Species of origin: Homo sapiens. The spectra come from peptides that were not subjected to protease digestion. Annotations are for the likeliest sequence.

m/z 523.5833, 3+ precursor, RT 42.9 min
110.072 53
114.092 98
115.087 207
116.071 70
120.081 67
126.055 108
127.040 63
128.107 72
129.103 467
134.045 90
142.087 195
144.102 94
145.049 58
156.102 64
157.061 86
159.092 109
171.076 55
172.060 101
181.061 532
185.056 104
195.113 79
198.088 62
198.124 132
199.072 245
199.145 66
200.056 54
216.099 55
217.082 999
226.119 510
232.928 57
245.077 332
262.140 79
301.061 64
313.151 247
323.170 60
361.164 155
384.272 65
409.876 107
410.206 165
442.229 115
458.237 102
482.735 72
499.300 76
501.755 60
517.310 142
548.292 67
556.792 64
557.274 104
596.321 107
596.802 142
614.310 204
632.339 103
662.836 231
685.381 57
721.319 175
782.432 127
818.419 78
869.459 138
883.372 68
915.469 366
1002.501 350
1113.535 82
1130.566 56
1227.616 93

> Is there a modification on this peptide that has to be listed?
Nope.

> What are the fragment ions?
134.045 [y(1) +D]; 262.140 [y(2) +K]; 517.310 [y(4) +RV]; 632.339 [y(5) +D]; 818.419 [y(6) +W]; 915.469 [y(7) +P]; 458.237 [y(7) 2+]; 1002.501 [y(8) +S]; 501.755 [y(8) 2+]; 1130.566 [y(9) +Q]; 1227.616 [y(10) +P]; 614.310 [y(10) 2+]; 409.876 [y(10) 3+]; 662.836 [y(11) 2+ +P]; 442.229 [y(11) 3+]; 245.077 [b(2) +DE]; 499.300 [y(4)-H2O]; 1113.535 [y(9)-NH3]; 557.274 [y(9)-NH3 2+]; 217.082 [a(2)]; 313.151 [int. PQS]; 323.170 [int. PPQ]; 384.272 [int. RVK]; 410.206 [int. PPQS]; 782.432 [int. PWDRVK]; 159.092 [imm. W]

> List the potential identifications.
DEPPQSPWDRVKD
Posterior probability: 99%
Competing matches: -